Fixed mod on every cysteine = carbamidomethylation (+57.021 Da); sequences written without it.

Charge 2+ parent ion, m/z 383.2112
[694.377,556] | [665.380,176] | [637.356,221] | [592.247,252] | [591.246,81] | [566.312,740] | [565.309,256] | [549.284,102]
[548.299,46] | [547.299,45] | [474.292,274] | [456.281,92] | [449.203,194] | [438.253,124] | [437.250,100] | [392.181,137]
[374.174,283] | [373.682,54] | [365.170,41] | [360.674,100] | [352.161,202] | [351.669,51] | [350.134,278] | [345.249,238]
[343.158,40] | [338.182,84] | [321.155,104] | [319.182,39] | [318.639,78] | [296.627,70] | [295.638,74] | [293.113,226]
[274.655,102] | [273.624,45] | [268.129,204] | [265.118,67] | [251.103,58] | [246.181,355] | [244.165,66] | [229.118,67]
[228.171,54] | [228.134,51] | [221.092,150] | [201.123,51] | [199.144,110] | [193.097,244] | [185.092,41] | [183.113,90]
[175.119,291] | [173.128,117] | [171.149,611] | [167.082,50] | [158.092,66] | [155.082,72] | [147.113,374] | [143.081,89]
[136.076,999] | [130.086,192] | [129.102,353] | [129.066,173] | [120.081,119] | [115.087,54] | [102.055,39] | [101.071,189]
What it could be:
1. AGYEVVK, 0.99
Modifications: none
Chemical formula: C35H56N8O11
Theoretical neutral mass: 764.4069 Da
Error: +1.3 ppm
Matched intensity: 44%
Cleavages seen: 6 of 6
Precursor neutral mass: 764.408 Da
Residues the ladder does not order: none
Matched peaks: 101.071 is a2, 102.055 is immonium E, 129.066 is b2, 129.102 is y1-H2O, 130.086 is y1-NH3, 136.076 is immonium Y, 147.113 is y1, 228.171 is y2-H2O, 246.181 is y2, 319.182 is y5^2+, 345.249 is y3, 350.134 is int. GYE, 392.181 is int. YEV, 449.203 is int. GYEV, 456.281 is y4-H2O, 474.292 is y4, 637.356 is y5, 694.377 is y6

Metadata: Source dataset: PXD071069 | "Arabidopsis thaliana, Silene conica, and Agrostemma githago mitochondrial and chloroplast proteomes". Experimental condition: organism: Arabidopsis thaliana; strain: Col-0; material: purified chloroplasts from rosette leaves; time: about 9 weeks after sowing; medium: potting mix, short day (10 h light); extract: PreOmics iST lysis, S-trap tryptic digest. The protein sample was treated with trypsin for digestion. MS instrument: Q Exactive HF | fragmentation: HCD.